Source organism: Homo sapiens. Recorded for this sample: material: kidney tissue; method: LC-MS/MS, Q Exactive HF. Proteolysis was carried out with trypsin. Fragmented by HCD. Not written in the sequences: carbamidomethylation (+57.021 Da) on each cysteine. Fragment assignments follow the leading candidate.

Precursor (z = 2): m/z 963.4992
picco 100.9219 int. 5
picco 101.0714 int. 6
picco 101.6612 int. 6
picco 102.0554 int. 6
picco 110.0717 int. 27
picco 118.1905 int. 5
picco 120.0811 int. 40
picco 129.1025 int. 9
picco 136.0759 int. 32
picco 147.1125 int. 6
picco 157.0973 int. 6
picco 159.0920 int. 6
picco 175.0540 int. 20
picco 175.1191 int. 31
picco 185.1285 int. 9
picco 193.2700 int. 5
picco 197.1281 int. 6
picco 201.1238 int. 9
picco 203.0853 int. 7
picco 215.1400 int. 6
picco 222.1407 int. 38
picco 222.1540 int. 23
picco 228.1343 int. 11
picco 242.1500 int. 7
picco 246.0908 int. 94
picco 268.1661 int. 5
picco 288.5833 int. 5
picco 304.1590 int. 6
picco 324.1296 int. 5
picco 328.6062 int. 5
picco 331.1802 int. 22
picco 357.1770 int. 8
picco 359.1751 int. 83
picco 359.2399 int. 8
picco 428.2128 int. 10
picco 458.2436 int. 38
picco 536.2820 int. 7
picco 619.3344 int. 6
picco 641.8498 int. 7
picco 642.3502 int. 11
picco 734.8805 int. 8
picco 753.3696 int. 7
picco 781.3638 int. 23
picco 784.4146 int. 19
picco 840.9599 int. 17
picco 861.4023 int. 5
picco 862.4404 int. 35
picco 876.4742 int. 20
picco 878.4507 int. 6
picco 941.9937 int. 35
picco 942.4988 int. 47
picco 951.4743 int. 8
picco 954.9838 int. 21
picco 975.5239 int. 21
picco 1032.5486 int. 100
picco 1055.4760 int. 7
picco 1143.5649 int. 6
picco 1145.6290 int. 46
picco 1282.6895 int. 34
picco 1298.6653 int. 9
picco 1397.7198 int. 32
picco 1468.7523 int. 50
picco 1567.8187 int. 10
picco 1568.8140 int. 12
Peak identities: y(1) at 175.1191, y(3) at 359.2399, y(7) at 862.4404, y(8) at 975.5239, y(9) at 1032.5486, y(10) at 1145.6290, y(11) at 1282.6895, y(11)^2 at 641.8498, y(12) at 1397.7198, y(13) at 1468.7523, y(13)^2 at 734.8805, y(14) at 1567.8187, y(14)^2 at 784.4146, y(15)^2 at 840.9599, y(16)^2 at 876.4742, b(1) at 175.0540, b(2) at 246.0908, b(3) at 359.1751, b(4) at 458.2436, b(7) at 781.3638, b(9) at 951.4743, a(3) at 331.1802, a(7) at 753.3696, precursor-17^2 at 954.9838, internal AI at 185.1285, internal LS at 201.1238, internal ADH at 324.1296, imm(E) at 102.0554, imm(H) at 110.0717, imm(W) at 159.0920, y(11)^2+i at 642.3502, y(14)+i at 1568.8140
Peptide candidates:
1. (+43.01)-MAIVADHLGLSWTELAR [secure]
PTMs: carbamylation on the N-terminus | Molecular formula: C85H136N24O25S | Bond coverage: 12 of 16 | Measured neutral mass: 1924.984 Da | Order not shown by the fragments: S11-E14, L15-A16